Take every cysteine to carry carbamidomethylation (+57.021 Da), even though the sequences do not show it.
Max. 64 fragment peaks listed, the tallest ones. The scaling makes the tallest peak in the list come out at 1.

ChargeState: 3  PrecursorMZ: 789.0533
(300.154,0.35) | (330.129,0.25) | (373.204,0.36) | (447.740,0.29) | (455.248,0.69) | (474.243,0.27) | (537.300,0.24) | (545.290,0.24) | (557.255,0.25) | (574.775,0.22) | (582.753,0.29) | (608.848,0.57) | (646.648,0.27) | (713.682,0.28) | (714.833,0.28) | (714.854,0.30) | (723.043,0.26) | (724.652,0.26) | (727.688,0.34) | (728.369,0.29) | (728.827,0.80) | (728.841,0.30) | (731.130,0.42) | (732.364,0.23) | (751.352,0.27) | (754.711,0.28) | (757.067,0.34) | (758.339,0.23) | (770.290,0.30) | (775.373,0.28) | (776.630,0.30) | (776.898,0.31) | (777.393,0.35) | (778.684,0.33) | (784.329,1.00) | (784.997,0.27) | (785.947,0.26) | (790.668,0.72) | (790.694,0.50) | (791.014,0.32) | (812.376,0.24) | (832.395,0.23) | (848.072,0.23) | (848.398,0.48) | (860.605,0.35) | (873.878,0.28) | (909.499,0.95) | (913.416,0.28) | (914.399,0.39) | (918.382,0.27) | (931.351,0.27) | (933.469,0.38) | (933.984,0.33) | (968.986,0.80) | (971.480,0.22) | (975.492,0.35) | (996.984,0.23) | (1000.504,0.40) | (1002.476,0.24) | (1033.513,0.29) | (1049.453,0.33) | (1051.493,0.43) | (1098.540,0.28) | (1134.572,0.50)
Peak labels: 373.204 [y3]; 909.499 [y9]; 455.248 [y9(2+)]; 608.848 [y12(2+)]; 933.469 [y18(2+)]; 968.986 [y19(2+)]; 1033.513 [y20(2+)]; 300.154 [b3]; 557.255 [b6]; 728.841 [b14(2+)]; 996.984 [b20(2+)]; 1051.493 [b11-98]; 574.775 [b12-98(2+)]; 728.369 [b15-98(2+)]; 330.129 [internal AEE]; 537.300 [internal PSAPLA]
Candidate peptides: {"VAEEAGEKGPT[+79.9663]PPLPSAPLAPEK": 0.90}
Modifications: phosphorylation on T11; Molecular formula: C102H166N25O37P; Calculated monoisotopic mass: 2364.1614 Da; Error: -9.9 ppm; Bond coverage: 7 of 22; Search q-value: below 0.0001; Observed mass: 2364.138 Da; Order taken from the database: V1-E3, E7-T11, P12-L14, P15-A20, P21-K23

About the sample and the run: Derived from Homo sapiens. Digestion: trypsin. Instrument: autoflex.